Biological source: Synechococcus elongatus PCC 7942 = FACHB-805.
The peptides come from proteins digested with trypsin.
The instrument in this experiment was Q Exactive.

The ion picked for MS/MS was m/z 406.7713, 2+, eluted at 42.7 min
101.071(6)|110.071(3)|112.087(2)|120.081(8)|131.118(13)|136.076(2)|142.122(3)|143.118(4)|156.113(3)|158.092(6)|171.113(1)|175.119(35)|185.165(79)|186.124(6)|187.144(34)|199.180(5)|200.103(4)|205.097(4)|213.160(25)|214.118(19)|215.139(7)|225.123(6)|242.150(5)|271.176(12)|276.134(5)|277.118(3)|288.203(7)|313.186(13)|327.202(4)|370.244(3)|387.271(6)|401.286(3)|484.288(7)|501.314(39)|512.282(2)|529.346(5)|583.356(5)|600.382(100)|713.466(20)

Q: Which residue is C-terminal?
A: Arginine, written R.

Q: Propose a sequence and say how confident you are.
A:
#1 VLVNVLR (99%)

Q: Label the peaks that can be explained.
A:
imm R-NH3: 112.087
y1-NH3: 158.092
y1: 175.119
a2: 185.165
int. VN-CO: 186.124
b2: 213.160
int. VN: 214.118
y2-NH3: 271.176
y2: 288.203
int. VNV: 313.186
int. LVN: 327.202
y3-NH3: 370.244
y3: 387.271
y4-NH3: 484.288
y4: 501.314
y5-NH3: 583.356
y5: 600.382
y6: 713.466

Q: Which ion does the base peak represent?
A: m/z 600.382 represents y5, namely the last 5 residues (VNVLR), charge 1+.

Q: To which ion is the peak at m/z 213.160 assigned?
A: The peak at m/z 213.160 is assigned to b2, which represents the first 2 residues (VL), charge 1+.

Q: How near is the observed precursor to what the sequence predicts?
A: The theoretical m/z is 406.7713, which gives an error of +0.1 ppm.